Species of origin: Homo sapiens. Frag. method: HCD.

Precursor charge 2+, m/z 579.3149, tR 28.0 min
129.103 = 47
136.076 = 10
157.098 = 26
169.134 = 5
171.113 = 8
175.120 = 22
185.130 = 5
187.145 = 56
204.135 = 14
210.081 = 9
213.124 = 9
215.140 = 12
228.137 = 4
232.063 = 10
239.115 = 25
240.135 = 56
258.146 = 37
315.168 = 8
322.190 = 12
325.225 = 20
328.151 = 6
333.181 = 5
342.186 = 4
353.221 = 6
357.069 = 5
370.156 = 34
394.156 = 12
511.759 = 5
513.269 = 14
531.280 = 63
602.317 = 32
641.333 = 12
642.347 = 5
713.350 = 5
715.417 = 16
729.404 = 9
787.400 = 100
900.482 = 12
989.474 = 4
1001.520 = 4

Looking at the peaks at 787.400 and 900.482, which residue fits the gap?
The residue matching the gap of 113.082 is leucine or isoleucine (L/I), residue mass 113.084.

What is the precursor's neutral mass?
1156.615 Da, the result of (m/z minus 1.00728) times 2.

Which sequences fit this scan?
[+43.0058]-ITIGQAPTEKG
Match confidence: confident

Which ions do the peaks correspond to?
a1 129.103, b1 157.098, internal IG 171.113, internal TI-CO 187.145, y2 204.135, internal TI 215.140, b2-H2O 240.135, b2 258.146, y3-H2O 315.168, internal PTE 328.151, y3 333.181, b3-H2O 353.221, y5-H2O 513.269, y5 531.280, y6 602.317, y7-NH3 713.350, y8 787.400, y9 900.482

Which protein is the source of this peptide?
C-1-tetrahydrofolate synthase, cytoplasmic (MTHFD1, P11586), residues 544 to 554.

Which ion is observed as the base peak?
What appears at m/z 787.400 is y8, namely the last 8 residues (GQAPTEKG), charge 1+.

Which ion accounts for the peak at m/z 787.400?
m/z 787.400 = y8; the last 8 residues (GQAPTEKG), charge 1+.

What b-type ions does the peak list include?
b1 and b2.